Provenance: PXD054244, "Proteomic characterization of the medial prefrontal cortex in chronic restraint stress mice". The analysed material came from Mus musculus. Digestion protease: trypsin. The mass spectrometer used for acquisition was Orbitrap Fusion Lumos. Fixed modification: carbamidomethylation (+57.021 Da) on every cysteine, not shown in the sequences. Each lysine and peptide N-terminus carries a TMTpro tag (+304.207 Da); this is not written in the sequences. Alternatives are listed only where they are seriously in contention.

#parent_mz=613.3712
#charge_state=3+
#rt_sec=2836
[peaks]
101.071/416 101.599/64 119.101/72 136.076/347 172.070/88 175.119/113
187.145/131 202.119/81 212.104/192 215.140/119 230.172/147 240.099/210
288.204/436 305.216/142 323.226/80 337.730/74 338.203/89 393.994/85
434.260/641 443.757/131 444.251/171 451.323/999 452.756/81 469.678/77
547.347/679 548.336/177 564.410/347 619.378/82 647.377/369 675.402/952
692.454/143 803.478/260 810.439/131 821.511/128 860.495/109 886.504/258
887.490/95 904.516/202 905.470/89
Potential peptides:
* ELQQTLEQLK: confident
Chemical formula: C69[13C]14H142N16[15N]4O25 | Theoretical neutral mass: 1837.0806 Da | Mass error: +6.1 ppm | Bonds covered: 9 of 9 | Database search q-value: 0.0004 | Species: Mus musculus | Order not fixed by the main ion series: none
Peak identities:
101.07  imm. Q
187.15  int. TL-CO
215.14  int. TL
305.22  cleaved tag
434.26  b1
451.32  y1
547.35  b2
564.41  y2
675.40  b3
692.45  y3
803.48  b4
821.51  y4
886.50  b5-H2O
887.49  b5-NH3
904.52  b5